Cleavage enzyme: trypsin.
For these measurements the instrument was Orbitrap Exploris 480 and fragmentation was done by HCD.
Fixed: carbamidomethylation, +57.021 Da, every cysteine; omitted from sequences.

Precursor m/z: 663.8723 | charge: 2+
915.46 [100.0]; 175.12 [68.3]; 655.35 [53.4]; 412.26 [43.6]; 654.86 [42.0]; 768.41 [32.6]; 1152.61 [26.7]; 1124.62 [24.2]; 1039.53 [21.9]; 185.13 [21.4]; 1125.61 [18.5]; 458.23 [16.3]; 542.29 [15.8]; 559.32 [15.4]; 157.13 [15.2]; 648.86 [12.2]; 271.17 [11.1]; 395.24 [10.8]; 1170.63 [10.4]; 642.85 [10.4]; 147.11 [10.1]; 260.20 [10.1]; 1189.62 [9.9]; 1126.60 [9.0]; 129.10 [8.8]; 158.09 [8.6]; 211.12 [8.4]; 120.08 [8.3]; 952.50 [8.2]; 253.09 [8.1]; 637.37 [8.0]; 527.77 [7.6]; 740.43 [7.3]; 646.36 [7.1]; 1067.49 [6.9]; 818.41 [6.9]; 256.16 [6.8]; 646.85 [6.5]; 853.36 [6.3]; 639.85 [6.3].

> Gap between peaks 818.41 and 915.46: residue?
Difference 97.05, in line with proline (P) (residue mass 97.05).

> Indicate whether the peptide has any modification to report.
Negative.

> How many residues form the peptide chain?
Length: 12 residues.

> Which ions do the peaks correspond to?
y1 +R (175.12); y5 (559.32); y7 +QM (818.41); y8 +P (915.46); y8++ (458.23); b2 +LA (185.13); b3 +A (256.16); b4 +R (412.26); b6 +PQ (637.37); b7 +M (768.41); b9 +PS (952.50); b10 +S (1039.53); b11 +L (1152.61); y1-NH3 (158.09); y2-NH3 (271.17); y5-NH3 (542.29); y9-NH3++ (527.77); b4-NH3 (395.24); a2 (157.13); p-H2O++ (654.86); p-NH3++ (655.35)

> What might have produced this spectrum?
LAARPQMPSSLR (99%)

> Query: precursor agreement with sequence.
Theoretical m/z 663.8692; mass error +4.7 ppm.

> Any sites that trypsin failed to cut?
No missed cleavages.